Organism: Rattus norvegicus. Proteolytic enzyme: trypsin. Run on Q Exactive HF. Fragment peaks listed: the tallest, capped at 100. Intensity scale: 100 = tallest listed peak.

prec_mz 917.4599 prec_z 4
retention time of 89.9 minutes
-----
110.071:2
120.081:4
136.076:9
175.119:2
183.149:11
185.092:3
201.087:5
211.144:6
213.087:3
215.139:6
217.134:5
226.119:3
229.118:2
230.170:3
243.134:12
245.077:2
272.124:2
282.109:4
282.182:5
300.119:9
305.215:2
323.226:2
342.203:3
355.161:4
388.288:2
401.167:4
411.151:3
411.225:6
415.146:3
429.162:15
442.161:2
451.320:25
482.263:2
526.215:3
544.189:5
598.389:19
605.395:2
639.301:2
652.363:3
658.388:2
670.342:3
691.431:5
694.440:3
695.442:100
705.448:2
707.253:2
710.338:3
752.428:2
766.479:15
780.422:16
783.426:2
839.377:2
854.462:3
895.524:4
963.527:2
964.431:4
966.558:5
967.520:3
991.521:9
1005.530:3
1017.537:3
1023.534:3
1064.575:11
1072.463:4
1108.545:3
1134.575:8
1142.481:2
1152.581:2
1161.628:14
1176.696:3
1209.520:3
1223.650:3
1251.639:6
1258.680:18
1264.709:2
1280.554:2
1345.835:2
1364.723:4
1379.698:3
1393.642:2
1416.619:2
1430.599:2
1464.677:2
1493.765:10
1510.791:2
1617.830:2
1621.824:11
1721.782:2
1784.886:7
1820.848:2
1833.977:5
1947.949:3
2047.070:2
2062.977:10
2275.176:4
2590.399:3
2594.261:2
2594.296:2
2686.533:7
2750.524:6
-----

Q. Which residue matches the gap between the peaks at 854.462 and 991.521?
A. It works out to 137.059, which fits histidine (H) (residue mass 137.059).

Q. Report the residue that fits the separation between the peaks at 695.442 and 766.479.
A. The spacing comes out at 71.037. That corresponds to alanine (A), residue mass 71.037.

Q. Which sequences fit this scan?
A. IEVEQALAHPYLEQYYDPSDEPIAEAPFK(tmtpro) (prob. 99%)

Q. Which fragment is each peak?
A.
Imm-H 110.071
Imm-F 120.081
Imm-Y 136.076
int(PI-CO) 183.149
int(PS) 185.092
int(AE) 201.087
int(PI) 211.144
int(DP) 213.087
a2+ 215.139
int(EV) 229.118
b2+ 243.134
int(DE) 245.077
int(AEA) 272.124
int(DPS-H2O) 282.109
int(PIA) 282.182
int(DPS) 300.119
tag ion 305.215
b3+ 342.203
int(EPIA) 411.225
int(DPSD) 415.146
int(PSDE) 429.162
int(YYD) 442.161
y1+ 451.320
int(PIAEA) 482.263
int(PSDEP) 526.215
y2+ 598.389
int(PSDEPI) 639.301
b6+ 670.342
y3+ 695.442
y4+ 766.479
b7+ 783.426
b8+ 854.462
y5+ 895.524
a9+ 963.527
y6+ 966.558
b9+ 991.521
y8+ 1176.696
a11+ 1223.650
b11+ 1251.639
b12+ 1364.723
b13+ 1493.765
b14+ 1621.824
b15+ 1784.886
b16+ 1947.949
b17+ 2062.977

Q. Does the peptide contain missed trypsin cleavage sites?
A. The peptide contains none.